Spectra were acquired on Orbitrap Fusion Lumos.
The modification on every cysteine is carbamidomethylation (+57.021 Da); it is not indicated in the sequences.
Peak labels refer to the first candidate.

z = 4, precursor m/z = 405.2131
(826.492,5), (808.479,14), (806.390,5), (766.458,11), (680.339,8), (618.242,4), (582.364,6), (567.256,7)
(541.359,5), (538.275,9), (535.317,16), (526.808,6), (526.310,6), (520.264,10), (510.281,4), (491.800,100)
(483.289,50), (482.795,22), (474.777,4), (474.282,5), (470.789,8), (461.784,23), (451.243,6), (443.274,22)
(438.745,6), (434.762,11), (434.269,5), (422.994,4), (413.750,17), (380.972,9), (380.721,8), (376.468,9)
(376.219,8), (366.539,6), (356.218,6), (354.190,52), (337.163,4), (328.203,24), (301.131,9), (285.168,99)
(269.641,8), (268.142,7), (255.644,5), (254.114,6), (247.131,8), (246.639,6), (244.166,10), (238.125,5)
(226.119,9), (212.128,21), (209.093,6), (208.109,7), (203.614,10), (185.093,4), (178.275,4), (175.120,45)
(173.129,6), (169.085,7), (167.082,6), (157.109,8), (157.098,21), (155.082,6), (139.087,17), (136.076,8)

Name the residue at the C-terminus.
Arginine [R].

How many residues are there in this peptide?
Peptide length = 13 residues.

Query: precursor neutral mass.
Subtract 1.00728 from the m/z and multiply the result by 4: 1616.823 Da.

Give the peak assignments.
175.12 [y1+ +R], 541.36 [y4+ +PIR], 443.27 [y7++ +STR], 491.80 [y8++ +P], 328.20 [y8+++], 535.32 [y9++ +S], 285.17 [b2+ +RQ], 157.11 [y1-H2O+], 434.27 [y7-H2O++], 434.76 [y7-NH3++], 482.80 [y8-H2O++], 483.29 [y8-NH3++], 526.31 [y9-H2O++], 526.81 [y9-NH3++], 268.14 [b2-NH3+], 354.19 [b3-H3PO4+], 451.24 [b4-H3PO4+], 538.28 [b5-H3PO4+], 618.24 [b5-H2O+], 269.64 [b5-H3PO4++], 380.72 [precursor-H3PO4++++], 157.10 [internal PS-CO], 167.08 [internal PS-H2O], 185.09 [internal PS], 380.97 [precursor-H3PO4++++ isotope]

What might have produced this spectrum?
RQS[Phospho]PSPSTRPIRR
Confidence: probable
Lower-ranked matches: nothing close

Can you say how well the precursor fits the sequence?
The error is -1.7 ppm, given a calculated m/z of 405.2138.

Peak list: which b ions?
b2.